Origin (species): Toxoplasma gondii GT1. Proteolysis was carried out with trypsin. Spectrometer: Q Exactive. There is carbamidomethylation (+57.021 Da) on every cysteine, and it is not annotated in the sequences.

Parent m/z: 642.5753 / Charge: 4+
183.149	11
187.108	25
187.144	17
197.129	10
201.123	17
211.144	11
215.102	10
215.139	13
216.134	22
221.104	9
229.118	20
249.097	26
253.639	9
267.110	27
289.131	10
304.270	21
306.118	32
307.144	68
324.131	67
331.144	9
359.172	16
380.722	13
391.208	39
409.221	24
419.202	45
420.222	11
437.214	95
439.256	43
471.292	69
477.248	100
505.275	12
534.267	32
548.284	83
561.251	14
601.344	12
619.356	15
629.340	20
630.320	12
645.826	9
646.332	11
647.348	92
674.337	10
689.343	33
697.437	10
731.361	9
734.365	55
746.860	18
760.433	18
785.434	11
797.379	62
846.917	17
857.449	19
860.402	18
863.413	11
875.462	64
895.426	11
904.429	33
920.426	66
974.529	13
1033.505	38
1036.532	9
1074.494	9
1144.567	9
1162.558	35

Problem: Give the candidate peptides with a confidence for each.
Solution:
  EHGIPLLDVTDSKELGEWAGLCK (very strong, 99%)

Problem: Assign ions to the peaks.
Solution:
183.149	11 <IP-CO internal>
187.108	25 <DV-CO internal>
187.144	17 <unknown>
197.129	10 <unknown>
201.123	17 <VT internal>
211.144	11 <IP internal>
215.102	10 <DV internal>
215.139	13 <unknown>
216.134	22 <SK internal>
221.104	9 <unknown>
229.118	20 <LD internal>
249.097	26 <b_2-H2O>
253.639	9 <unknown>
267.110	27 <b_2>
289.131	10 <y_2-H2O>
304.270	21 <unknown>
306.118	32 <b_3-H2O>
307.144	68 <y_2>
324.131	67 <b_3>
331.144	9 <GLC internal>
359.172	16 <y_6-NH3²⁺>
380.722	13 <b_7²⁺>
391.208	39 <unknown>
409.221	24 <a_4>
419.202	45 <b_4-H2O>
420.222	11 <y_3>
437.214	95 <b_4>
439.256	43 <PLLD internal>
471.292	69 <unknown>
477.248	100 <y_4>
505.275	12 <unknown>
534.267	32 <b_5>
548.284	83 <y_5>
561.251	14 <unknown>
601.344	12 <unknown>
619.356	15 <a_6>
629.340	20 <b_6-H2O>
630.320	12 <b_12-H2O²⁺>
645.826	9 <y_11²⁺>
646.332	11 <y_11²⁺+i>
647.348	92 <b_6>
674.337	10 <unknown>
689.343	33 <y_12²⁺>
697.437	10 <unknown>
731.361	9 <unknown>
734.365	55 <y_6>
746.860	18 <y_13²⁺>
760.433	18 <b_7>
785.434	11 <unknown>
797.379	62 <y_14²⁺>
846.917	17 <y_15²⁺>
857.449	19 <b_8-H2O>
860.402	18 <unknown>
863.413	11 <y_7>
875.462	64 <b_8>
895.426	11 <y_16-H2O²⁺>
904.429	33 <y_16²⁺>
920.426	66 <y_8>
974.529	13 <b_9>
1033.505	38 <y_9>
1036.532	9 <unknown>
1074.494	9 <unknown>
1144.567	9 <unknown>
1162.558	35 <y_10>